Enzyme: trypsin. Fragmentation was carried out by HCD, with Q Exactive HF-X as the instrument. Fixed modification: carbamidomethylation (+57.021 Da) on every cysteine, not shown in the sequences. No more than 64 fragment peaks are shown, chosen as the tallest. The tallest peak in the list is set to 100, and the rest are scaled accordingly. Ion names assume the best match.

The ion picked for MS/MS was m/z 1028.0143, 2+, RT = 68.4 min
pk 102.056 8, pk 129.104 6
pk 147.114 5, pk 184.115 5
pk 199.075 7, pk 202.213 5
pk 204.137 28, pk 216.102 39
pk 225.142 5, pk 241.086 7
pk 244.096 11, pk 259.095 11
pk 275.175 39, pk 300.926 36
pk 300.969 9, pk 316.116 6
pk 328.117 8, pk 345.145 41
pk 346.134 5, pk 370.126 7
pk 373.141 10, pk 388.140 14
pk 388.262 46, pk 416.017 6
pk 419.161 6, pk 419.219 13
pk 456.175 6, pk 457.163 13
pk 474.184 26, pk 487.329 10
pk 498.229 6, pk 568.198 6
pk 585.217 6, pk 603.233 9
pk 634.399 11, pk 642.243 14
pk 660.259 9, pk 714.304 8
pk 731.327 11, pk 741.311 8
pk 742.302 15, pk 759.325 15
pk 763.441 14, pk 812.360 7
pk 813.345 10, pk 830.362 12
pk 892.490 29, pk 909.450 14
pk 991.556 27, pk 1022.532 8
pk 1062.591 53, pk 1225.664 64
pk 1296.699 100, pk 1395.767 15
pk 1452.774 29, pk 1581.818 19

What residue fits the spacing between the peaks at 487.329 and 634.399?
A residue mass of 147.068, that of phenylalanine (F), matches the observed gap of 147.070.

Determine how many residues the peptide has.
Length: 19 residues.

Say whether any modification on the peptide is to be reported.
None to report.

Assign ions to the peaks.
E immonium at 102.056, y1-18 at 129.104, y1 at 147.114, b2-17 at 199.075, y2 at 204.137, b2 at 216.102, int EE-18 at 241.086, int NE at 244.096, int EE at 259.095, y3 at 275.175, int EEG at 316.116, b3-17 at 328.117, b3 at 345.145, int EEE-18 at 370.126, int NEE at 373.141, int EEE at 388.140, y4 at 388.262, b4-18 at 456.175, b4-17 at 457.163, b4 at 474.184, y5 at 487.329, b5-18 at 585.217, b5 at 603.233, y6 at 634.399, b6-18 at 642.243, b6 at 660.259, a7 at 731.327, b7-18 at 741.311, b7-17 at 742.302, b7 at 759.325, y7 at 763.441, b8-18 at 812.360, b8-17 at 813.345, b8 at 830.362, y8 at 892.490, y9 at 991.556, y10 at 1062.591, y11 at 1225.664, y12 at 1296.699, y13 at 1395.767, y14 at 1452.774, y15 at 1581.818

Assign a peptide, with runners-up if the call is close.
TNEEEGVAYAVEEFVLAGK, 99%

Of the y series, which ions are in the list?
y1, y2, y3, y4, y5, y6, y7, y8, y9, y10, y11, y12, y13, y14 and y15.